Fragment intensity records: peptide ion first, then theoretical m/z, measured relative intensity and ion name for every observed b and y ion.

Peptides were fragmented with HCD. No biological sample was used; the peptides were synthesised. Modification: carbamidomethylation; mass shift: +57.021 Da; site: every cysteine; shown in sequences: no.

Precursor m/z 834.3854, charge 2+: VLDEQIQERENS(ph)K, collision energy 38
147.113 27 = y(1); 213.160 100 = b(2); 328.187 88 = b(3)

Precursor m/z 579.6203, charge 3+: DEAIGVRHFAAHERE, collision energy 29
148.060 8 = y(1); 245.077 44 = b(2); 285.635 3 = y(4)²⁺; 304.162 3 = y(2); 316.114 33 = b(3); 321.154 2 = y(5)²⁺; 429.198 2 = b(4); 430.206 5 = y(7)²⁺; 433.204 2 = y(3); 439.728 4 = b(8)²⁺;
498.736 1 = y(8)²⁺; 513.262 4 = b(9)²⁺; 548.780 5 = b(10)²⁺; 570.263 8 = y(4); 576.786 6 = y(9)²⁺; 626.321 7 = y(10)²⁺; 641.300 10 = y(5); 654.831 100 = y(11)²⁺; 711.373 51 = y(12)²⁺; 712.337 13 = y(6);
717.350 2 = b(13)²⁺; 741.389 2 = b(7); 746.892 69 = y(13)²⁺; 795.400 2 = b(14)²⁺; 811.413 1 = y(14)²⁺; 859.406 3 = y(7); 878.448 5 = b(8); 996.465 1 = y(8)

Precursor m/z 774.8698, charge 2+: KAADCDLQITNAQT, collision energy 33
120.066 13 = y(1); 200.139 9 = b(2); 248.124 56 = y(2); 271.176 15 = b(3); 319.161 11 = y(3); 386.203 30 = b(4); 387.676 16 = b(7)²⁺; 433.204 5 = y(4); 451.705 29 = b(8)²⁺; 508.247 11 = b(9)²⁺;
534.252 7 = y(5); 546.234 13 = b(5); 558.771 26 = b(10)²⁺; 615.793 7 = b(11)²⁺; 647.336 1 = y(6); 651.311 55 = b(12)²⁺; 661.261 49 = b(6); 774.345 61 = b(7); 902.404 100 = b(8); 1015.488 53 = b(9);
1116.535 17 = b(10); 1230.578 8 = b(11); 1301.615 7 = b(12)

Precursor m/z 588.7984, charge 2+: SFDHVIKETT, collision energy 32
120.066 30 = y(1); 221.113 41 = y(2); 235.108 18 = b(2); 345.705 3 = y(6)²⁺; 350.135 10 = b(3); 414.235 30 = y(7)²⁺; 471.748 22 = y(8)²⁺; 478.251 29 = y(4); 478.745 28 = b(8)²⁺; 487.194 64 = b(4);
529.269 44 = b(9)²⁺; 545.282 5 = y(9)²⁺; 586.262 100 = b(5); 591.335 30 = y(5); 690.403 18 = y(6); 699.346 65 = b(6); 827.462 23 = y(7); 942.489 10 = y(8); 956.484 13 = b(8); 1057.531 5 = b(9)

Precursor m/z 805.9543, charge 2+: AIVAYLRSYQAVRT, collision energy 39
120.066 2 = y(1); 185.128 100 = b(2); 276.167 8 = y(2); 284.197 64 = b(3); 355.234 24 = b(4); 375.235 4 = y(3); 446.272 7 = y(4); 490.767 1 = y(8)²⁺; 518.297 6 = b(5); 519.293 1 = b(9)²⁺;
547.309 2 = y(9)²⁺; 574.331 5 = y(5); 583.322 2 = b(10)²⁺; 628.841 2 = y(10)²⁺; 631.381 2 = b(6); 664.359 3 = y(11)²⁺; 713.894 3 = y(12)²⁺; 737.394 8 = y(6); 746.425 10 = b(13)²⁺; 770.436 2 = y(13)²⁺;
787.482 6 = b(7); 824.426 21 = y(7); 874.515 2 = b(8); 1037.578 6 = b(9); 1165.636 9 = b(10); 1236.674 9 = b(11); 1335.742 4 = b(12)

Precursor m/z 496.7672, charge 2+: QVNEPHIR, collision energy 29
175.119 19 = y(1); 228.134 13 = b(2); 261.661 12 = y(4)²⁺; 288.203 9 = y(2); 342.177 3 = b(3); 383.204 8 = y(6)²⁺; 425.262 7 = y(3); 432.738 2 = y(7)²⁺; 471.220 2 = b(4); 522.315 100 = y(4);
651.357 14 = y(5); 765.400 82 = y(6); 864.469 7 = y(7)

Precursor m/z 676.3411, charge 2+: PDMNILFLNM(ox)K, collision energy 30
147.113 7 = y(1); 213.087 91 = b(2); 294.148 19 = y(2); 344.127 31 = b(3); 408.191 47 = y(3); 458.170 75 = b(4); 521.275 38 = y(4); 571.254 55 = b(5); 668.344 77 = y(5); 684.339 19 = b(6);
781.428 100 = y(6); 831.407 11 = b(7); 894.512 28 = y(7); 1008.555 30 = y(8); 1058.534 4 = b(9); 1139.595 29 = y(9); 1254.622 25 = y(10)

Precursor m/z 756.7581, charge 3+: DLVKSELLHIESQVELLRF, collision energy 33
166.086 7 = y(1); 229.118 100 = b(2); 322.187 11 = y(2); 328.187 15 = b(3); 435.271 8 = y(3); 456.282 2 = b(4); 518.295 72 = b(9)²⁺; 543.314 4 = b(5); 548.355 15 = y(4); 574.837 15 = b(10)²⁺;
639.359 18 = b(11)²⁺; 672.356 4 = b(6); 677.398 23 = y(5); 682.875 5 = b(12)²⁺; 685.875 27 = y(11)²⁺; 742.417 4 = y(12)²⁺; 746.904 6 = b(13)²⁺; 776.466 19 = y(6); 785.440 9 = b(7); 796.438 2 = b(14)²⁺;
798.959 3 = y(13)²⁺; 860.959 3 = b(15)²⁺; 863.480 4 = y(14)²⁺; 898.524 26 = b(8); 904.525 7 = y(7); 906.996 30 = y(15)²⁺; 971.044 32 = y(16)²⁺; 991.557 29 = y(8); 1020.578 10 = y(17)²⁺; 1035.583 5 = b(9);
1120.600 41 = y(9); 1233.684 16 = y(10)

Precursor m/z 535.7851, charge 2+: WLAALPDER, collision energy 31
175.119 5 = y(1); 300.171 30 = b(2); 304.162 31 = y(2); 371.208 12 = b(3); 442.245 5 = b(4); 516.241 27 = y(4); 555.329 2 = b(5); 629.325 13 = y(5); 700.362 27 = y(6); 771.400 100 = y(7);
884.484 17 = y(8)

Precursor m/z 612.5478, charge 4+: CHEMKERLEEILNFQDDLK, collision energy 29
147.113 5 = y(1); 260.197 13 = y(2); 298.097 9 = b(2); 309.658 1 = y(5)²⁺; 375.224 3 = y(3); 383.193 5 = y(6)²⁺; 427.139 6 = b(3); 440.214 2 = y(7)²⁺; 448.201 7 = b(10)³⁺; 485.895 5 = b(11)³⁺;
490.251 21 = y(4); 558.180 1 = b(4); 561.604 4 = b(13)³⁺; 607.276 4 = b(9)²⁺; 610.627 4 = b(14)³⁺; 618.309 19 = y(5); 671.798 66 = b(10)²⁺; 728.340 100 = b(11)²⁺; 765.378 24 = y(6); 784.882 29 = b(12)²⁺;
841.903 26 = b(13)²⁺; 879.421 36 = y(7); 915.437 7 = b(14)²⁺; 992.505 4 = y(8)